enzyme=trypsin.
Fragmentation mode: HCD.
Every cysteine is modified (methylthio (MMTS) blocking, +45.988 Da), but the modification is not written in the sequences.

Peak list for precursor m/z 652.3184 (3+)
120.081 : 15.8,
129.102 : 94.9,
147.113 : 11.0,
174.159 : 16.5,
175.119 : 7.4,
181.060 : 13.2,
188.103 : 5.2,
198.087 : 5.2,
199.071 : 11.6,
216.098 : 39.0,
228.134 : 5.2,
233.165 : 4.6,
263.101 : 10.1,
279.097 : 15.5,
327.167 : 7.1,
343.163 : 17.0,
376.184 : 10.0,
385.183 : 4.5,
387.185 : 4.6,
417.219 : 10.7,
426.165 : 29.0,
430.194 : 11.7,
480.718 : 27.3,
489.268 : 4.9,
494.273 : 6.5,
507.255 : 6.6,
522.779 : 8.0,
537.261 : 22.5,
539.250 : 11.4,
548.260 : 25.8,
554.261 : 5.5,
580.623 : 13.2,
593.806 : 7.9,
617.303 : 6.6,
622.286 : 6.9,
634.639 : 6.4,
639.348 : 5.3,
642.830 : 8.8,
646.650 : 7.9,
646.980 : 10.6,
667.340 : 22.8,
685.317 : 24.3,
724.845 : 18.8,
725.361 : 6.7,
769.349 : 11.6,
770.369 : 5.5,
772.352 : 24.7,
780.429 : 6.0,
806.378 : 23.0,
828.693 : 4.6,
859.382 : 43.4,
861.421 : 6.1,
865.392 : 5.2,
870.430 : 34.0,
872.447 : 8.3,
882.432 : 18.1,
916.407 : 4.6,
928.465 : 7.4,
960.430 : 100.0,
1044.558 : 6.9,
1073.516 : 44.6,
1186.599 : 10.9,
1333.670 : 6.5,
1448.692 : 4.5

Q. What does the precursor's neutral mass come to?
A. The expression (m/z − 1.00728) × 3 evaluates to 1953.933 Da.

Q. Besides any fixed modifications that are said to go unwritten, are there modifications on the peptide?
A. Affirmative: deamidation on N5.

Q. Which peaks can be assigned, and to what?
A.
mz,ion
175.119,y1
417.219,y3
548.260,y4
685.317,y5
343.163,y5 2+
772.352,y6
859.382,y7
430.194,y7 2+
960.430,y8
480.718,y8 2+
1073.516,y9
537.261,y9 2+
1186.599,y10
593.806,y10 2+
1333.670,y11
667.340,y11 2+
1448.692,y12
724.845,y12 2+
806.378,y13 2+
870.430,y14 2+
580.623,y14 3+
216.098,b2
507.255,b4
622.286,b5
769.349,b6
385.183,b6 2+
882.432,b7
861.421,y14-H2O 2+
198.087,b2-H2O
199.071,b2-NH3
327.167,b3-NH3
188.103,a2
646.650,prec-NH3 3+
263.101,internal N(+0.98)F
279.097,internal YN(+0.98)
376.184,internal N(+0.98)FL
426.165,internal YN(+0.98)F
489.268,internal N(+0.98)FLI
539.250,internal YN(+0.98)FL
554.261,internal KYN(+0.98)F
120.081,imm. F
646.980,prec-NH3 3+ M+1

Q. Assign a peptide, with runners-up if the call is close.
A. SQKYN(+0.98)FLITSSHMQNR
Reliability: 0.99